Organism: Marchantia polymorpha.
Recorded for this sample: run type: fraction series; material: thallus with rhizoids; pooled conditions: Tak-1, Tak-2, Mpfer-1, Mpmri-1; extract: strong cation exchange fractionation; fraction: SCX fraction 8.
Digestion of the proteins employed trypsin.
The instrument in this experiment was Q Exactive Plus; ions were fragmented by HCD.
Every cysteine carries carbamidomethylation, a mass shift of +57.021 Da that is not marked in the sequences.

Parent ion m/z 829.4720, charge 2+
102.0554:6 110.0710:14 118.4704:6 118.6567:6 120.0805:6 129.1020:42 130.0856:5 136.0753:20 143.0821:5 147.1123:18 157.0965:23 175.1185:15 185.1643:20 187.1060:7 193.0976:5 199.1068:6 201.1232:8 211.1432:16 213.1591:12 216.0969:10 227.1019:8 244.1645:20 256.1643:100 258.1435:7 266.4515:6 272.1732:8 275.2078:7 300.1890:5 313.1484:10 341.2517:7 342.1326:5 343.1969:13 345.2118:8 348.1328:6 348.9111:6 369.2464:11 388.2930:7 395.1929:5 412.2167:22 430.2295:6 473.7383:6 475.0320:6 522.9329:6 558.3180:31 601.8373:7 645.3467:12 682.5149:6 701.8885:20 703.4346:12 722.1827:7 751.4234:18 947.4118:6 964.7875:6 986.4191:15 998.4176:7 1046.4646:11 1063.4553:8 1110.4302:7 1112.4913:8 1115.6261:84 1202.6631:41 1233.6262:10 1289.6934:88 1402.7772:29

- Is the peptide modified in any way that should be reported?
  The answer is no.

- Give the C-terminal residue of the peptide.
  That is lysine (K).

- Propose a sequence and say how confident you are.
  GVVISSPSEVSEVIKK (99%)

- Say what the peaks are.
  y1 = 147.1123; y2 = 275.2078; y3 = 388.2930; y6 = 703.4346; y10 = 1115.6261; y10²⁺ = 558.3180; y11 = 1202.6631; y11²⁺ = 601.8373; y12 = 1289.6934; y12²⁺ = 645.3467; y13 = 1402.7772; y13²⁺ = 701.8885; y14²⁺ = 751.4234; b2 = 157.0965; b3 = 256.1643; b4 = 369.2464; y1-NH3 = 130.0856; a2 = 129.1020; a4 = 341.2517; int VI-CO = 185.1643; int VS = 187.1060; int IS = 201.1232; int VI = 213.1591; int VIS = 300.1890; Imm-E = 102.0554